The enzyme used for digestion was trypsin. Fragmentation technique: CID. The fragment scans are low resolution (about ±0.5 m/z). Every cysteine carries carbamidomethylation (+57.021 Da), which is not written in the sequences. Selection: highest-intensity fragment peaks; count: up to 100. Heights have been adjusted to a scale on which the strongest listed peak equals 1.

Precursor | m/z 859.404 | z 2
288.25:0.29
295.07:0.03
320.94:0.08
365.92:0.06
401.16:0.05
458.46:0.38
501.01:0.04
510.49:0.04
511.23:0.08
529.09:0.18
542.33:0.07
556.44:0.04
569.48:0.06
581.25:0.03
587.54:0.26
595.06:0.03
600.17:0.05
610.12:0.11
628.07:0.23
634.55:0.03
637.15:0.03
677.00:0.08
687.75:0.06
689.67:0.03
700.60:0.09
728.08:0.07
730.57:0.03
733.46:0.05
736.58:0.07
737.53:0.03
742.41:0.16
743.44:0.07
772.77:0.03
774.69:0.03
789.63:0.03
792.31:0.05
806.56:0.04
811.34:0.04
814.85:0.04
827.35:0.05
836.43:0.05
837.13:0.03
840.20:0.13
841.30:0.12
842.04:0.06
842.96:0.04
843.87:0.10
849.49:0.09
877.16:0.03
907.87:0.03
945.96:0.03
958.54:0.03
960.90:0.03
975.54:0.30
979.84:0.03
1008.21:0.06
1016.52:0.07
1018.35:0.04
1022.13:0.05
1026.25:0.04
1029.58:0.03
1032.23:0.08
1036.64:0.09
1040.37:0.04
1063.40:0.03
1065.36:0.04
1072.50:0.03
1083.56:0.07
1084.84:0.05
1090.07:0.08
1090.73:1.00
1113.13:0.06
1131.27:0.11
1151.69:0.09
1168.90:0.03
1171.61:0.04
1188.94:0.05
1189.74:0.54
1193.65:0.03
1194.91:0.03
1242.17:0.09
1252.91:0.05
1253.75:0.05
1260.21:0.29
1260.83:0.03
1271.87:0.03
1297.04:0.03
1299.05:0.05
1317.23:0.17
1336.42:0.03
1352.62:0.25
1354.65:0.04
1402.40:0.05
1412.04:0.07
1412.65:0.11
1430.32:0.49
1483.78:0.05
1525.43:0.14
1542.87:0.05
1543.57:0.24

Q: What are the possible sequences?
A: SFMYVDDCIEGILR (confidence 0.99)

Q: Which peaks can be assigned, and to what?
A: 1090.73 [y9]; 1189.74 [y10]; 1430.32 [b12]; 458.46 [y4]; 975.54 [y8]; 288.25 [y2]; 1260.21 [b10]; 587.54 [y5]; 1352.62 [y11]; 1543.57 [b13]; 628.07 [b5]; 529.09 [b4]; 1317.23 [b11]; 742.41 [y12^2+]; 1525.43 [b13-H2O]; 840.20 [b7-H2O]; 610.12 [b5-H2O]; 1131.27 [b9]; 1412.65 [b12-H2O]; 700.60 [y6]; 511.23 [b4-H2O]; 600.17 [a5]; 401.16 [y3]; 1018.35 [b8]; 1072.50 [y9-H2O]